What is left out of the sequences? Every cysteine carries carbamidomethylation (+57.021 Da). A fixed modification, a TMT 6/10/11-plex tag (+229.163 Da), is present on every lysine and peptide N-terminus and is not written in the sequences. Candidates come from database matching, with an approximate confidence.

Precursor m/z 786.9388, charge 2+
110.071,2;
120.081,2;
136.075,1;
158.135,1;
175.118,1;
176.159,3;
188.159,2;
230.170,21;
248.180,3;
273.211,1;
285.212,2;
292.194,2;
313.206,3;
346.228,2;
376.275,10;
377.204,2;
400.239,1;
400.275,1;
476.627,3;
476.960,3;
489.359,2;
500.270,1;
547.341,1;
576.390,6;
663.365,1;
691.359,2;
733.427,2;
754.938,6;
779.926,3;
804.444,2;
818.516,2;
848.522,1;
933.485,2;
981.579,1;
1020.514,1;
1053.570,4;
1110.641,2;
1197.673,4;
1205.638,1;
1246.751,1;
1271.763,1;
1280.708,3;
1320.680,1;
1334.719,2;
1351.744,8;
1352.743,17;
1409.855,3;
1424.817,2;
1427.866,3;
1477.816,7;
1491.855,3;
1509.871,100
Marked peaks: y1 +K = 376.275 | y2 +L = 489.359 | y3 +S = 576.390 | y5 +LE = 818.516 | y6 +Y = 981.579 | b1 +M[+15.9949] = 377.204 | b2-CH4SO = 400.239 | b4-CH4SO = 691.359 | b5-CH4SO = 804.444 | b6-CH4SO = 933.485 | b7-CH4SO = 1020.514 | precursor-CH4SO++ = 754.938 | immonium Y = 136.075 | intact tag = 230.170
Leading candidate: M[+15.9949]SQYLESLK (prob. 0.90)
Chemical formula: C64[13C]8H119N13[15N]2O21S | Calculated mass: 1571.8635 Da | Mass error: -0.3 ppm | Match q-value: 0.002 | From protein: NADH-cytochrome b5 reductase (NEMVEDRAFT_v1g167869, A7S8X8) | Organism: Nematostella vectensis | Measured neutral mass: 1571.863 Da

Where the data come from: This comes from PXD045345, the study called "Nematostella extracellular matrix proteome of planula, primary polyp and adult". The biological source of the sample is Nematostella vectensis. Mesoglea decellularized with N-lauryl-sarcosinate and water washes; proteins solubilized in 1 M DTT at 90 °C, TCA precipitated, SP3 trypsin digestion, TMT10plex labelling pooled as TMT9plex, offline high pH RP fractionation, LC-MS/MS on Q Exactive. Conditions of this sample: material: decellularized mesoglea (extracellular matrix). The digesting enzyme was trypsin. Spectrometer: Q Exactive.